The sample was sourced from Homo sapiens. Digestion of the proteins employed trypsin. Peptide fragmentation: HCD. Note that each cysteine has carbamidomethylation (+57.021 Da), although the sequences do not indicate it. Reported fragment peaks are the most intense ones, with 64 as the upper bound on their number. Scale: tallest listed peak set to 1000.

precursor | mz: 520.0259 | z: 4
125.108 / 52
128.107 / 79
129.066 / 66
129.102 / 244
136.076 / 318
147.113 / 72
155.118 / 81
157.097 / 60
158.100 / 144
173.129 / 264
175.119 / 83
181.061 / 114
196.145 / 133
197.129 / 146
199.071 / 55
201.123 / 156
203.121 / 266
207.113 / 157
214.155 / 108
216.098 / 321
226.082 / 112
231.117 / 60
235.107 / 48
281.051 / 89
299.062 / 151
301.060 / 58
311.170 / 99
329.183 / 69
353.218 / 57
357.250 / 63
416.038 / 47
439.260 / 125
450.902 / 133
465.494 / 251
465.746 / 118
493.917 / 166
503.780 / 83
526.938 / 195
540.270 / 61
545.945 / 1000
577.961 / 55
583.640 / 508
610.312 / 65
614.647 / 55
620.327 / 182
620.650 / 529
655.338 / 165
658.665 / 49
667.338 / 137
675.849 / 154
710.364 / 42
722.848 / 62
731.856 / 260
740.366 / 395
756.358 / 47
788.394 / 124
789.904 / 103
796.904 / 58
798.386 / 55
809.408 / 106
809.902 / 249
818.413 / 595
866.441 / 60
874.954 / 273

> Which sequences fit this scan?
LSQIGVENTEENRRLYR
Conf.: secure

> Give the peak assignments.
129.102 [int(GV-CO)], 136.076 [Y immonium], 157.097 [int(GV)], 173.129 [a2], 175.119 [y1], 201.123 [b2], 216.098 [int(SQ)], 311.170 [b3-H2O], 329.183 [b3], 439.260 [y6++], 450.902 [y10+++], 493.917 [y11+++], 503.780 [y7++], 526.938 [y12+++], 545.945 [y13+++], 583.640 [y14+++], 610.312 [y9-NH3++], 655.338 [y16+++], 667.338 [y10-NH3++], 675.849 [y10++], 731.856 [y11-NH3++], 740.366 [y11++], 789.904 [y12++], 809.408 [y13-H2O++], 809.902 [y13-NH3++], 818.413 [y13++], 866.441 [y14-NH3++], 874.954 [y14++]

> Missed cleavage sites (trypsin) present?
Cleavage did not occur after R13 and R14; the total is 2.

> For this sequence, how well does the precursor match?
Expected m/z 520.0251; deviation +1.6 ppm.

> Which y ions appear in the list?
y1, y6, y7, y10, y11, y12, y13, y14 and y16.